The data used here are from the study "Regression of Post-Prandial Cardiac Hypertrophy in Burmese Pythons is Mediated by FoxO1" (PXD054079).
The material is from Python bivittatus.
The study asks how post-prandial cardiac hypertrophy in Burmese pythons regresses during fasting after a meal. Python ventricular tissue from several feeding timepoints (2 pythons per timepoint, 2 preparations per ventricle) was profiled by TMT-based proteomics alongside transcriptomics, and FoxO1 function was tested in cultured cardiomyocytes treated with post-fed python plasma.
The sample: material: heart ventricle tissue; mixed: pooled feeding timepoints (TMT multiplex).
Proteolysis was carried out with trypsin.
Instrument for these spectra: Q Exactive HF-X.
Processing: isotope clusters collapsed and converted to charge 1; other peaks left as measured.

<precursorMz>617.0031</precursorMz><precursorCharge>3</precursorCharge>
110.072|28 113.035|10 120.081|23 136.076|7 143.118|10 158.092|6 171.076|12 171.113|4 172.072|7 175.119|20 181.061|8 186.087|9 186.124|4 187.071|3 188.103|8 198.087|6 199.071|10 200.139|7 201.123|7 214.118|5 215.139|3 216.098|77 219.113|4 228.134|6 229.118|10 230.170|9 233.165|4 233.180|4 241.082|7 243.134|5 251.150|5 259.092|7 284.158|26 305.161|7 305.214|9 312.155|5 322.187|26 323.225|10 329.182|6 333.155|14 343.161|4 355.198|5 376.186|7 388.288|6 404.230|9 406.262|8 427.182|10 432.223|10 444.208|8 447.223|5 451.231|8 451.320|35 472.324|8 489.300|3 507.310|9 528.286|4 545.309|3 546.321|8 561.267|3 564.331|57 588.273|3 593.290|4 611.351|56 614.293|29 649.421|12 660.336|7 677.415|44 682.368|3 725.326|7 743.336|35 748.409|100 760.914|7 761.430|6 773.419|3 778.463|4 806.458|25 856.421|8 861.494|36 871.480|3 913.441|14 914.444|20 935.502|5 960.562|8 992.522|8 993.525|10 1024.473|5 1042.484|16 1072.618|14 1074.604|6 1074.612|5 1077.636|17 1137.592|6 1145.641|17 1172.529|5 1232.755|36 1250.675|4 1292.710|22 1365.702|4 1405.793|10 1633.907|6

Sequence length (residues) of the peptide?
Its length is 13 residues.

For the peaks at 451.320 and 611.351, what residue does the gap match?
The gap amounts to 160.031; the matching residue is cysteine (C) with carbamidomethylation at residue mass 160.031.

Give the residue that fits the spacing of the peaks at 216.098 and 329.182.
The separation is 113.084, consistent with leucine or isoleucine (L/I) at residue mass 113.084.

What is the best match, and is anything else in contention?
TNLDLFANVIHC[Carbamidomethyl]K[TMTpro]
Probability correct: 0.99
Close rivals: none

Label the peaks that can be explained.
immonium H at 110.072, immonium F at 120.081, a2 at 188.103, b2-H2O at 198.087, b2-NH3 at 199.071, b2 at 216.098, whole tag at 305.214, b3-NH3 at 312.155, b3 at 329.182, int(FAN) at 333.155, int(NLD) at 343.161, int(DLF) at 376.186, b4-NH3 at 427.182, int(FANV) at 432.223, b4 at 444.208, int(DLFA) at 447.223, y1 at 451.320, y11^3 at 545.309, y2 at 611.351, y3 at 748.409, y10^2 at 760.914, y4 at 861.494, y5 at 960.562, y6 at 1074.604, y7 at 1145.641, y8 at 1292.710, y9 at 1405.793, y11 at 1633.907